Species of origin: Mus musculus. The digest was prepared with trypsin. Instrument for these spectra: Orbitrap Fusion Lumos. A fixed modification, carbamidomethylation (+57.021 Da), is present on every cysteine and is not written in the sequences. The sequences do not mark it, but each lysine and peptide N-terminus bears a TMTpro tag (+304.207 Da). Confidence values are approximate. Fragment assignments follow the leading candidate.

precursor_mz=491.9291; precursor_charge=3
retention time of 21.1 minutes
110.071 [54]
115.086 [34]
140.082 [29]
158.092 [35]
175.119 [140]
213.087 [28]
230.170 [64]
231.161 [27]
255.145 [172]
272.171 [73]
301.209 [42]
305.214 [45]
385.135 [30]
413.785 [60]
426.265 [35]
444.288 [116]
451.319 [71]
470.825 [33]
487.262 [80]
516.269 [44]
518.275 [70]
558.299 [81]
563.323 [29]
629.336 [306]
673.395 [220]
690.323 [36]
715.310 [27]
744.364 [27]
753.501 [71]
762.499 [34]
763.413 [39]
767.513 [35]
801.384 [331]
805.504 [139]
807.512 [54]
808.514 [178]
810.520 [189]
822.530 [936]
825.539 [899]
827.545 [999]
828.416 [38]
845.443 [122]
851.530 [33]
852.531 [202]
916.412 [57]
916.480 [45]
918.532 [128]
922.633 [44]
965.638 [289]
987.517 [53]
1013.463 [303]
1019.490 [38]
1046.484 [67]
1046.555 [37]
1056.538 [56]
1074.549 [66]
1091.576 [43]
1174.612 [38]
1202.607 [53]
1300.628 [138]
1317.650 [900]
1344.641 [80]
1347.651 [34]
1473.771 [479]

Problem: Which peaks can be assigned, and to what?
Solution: y1-NH3 158.09 | y1 175.12 | b1++ 231.16 | y2-NH3 255.15 | y2 272.17 | tag ion 305.21 | int(PDGD) 385.14 | y4 487.26 | y5 558.30 | y6 629.34 | b3 673.40 | y7 744.36 | y8 801.38 | b5-NH3 828.42 | b5 845.44 | y9 916.41 | b6 916.48 | b7 987.52 | y10 1013.46 | a8 1046.56 | b8-H2O 1056.54 | b8 1074.55 | a9 1174.61 | b9 1202.61 | p 1473.77

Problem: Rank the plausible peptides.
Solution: RPDGDAASQPR (confident)

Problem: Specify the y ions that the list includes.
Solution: y1, y2, y4, y5, y6, y7, y8, y9 and y10.

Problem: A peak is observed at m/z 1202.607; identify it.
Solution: Peak m/z 1202.607 -> b9: the first 9 residues (RPDGDAASQ), charge 1+.

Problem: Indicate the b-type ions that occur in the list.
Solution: b1, b3, b5, b6, b7, b8 and b9.

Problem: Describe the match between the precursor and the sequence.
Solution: Against the calculated m/z of 491.9292, the error is -0.1 ppm.